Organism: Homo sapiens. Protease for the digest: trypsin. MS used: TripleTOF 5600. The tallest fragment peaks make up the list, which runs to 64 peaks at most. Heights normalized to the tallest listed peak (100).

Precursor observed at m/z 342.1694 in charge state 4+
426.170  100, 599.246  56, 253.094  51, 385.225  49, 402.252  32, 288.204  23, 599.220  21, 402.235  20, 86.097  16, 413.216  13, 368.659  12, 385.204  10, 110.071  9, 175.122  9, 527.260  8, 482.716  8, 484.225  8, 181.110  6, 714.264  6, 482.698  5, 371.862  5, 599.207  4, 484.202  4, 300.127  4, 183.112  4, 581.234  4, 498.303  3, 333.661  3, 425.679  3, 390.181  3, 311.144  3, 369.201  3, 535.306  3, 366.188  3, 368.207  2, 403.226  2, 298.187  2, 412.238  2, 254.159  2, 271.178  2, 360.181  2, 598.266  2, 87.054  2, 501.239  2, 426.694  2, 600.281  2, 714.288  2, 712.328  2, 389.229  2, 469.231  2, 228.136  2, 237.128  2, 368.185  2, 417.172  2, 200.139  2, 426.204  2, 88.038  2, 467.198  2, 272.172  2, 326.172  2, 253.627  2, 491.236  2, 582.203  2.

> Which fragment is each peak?
175.122 (y1 +R), 288.204 (y2 +L), 402.252 (y3 +N), 371.862 (y9³⁺), 253.094 (b2 +HD), 253.627 (b4²⁺ +PR), 311.144 (b5²⁺ +D), 368.659 (b6²⁺ +D), 426.170 (b7²⁺ +D), 482.716 (b8²⁺ +L), 271.178 (y2-NH3), 385.225 (y3-NH3), 498.303 (y4-NH3), 417.172 (b7-H2O²⁺), 228.136 (internal LN), 599.246 (internal PRDDD), 712.328 (internal PRDDDL), 86.097 (imm L/I), 110.071 (imm H)

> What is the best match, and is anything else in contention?
#1 HDPRDDDLNLR (prob. 99%)

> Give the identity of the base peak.
The ion b7²⁺ accounts for m/z 426.170: the first 7 residues (HDPRDDD), charge 2+.

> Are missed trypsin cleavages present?
Yes: after R4 (1 in all).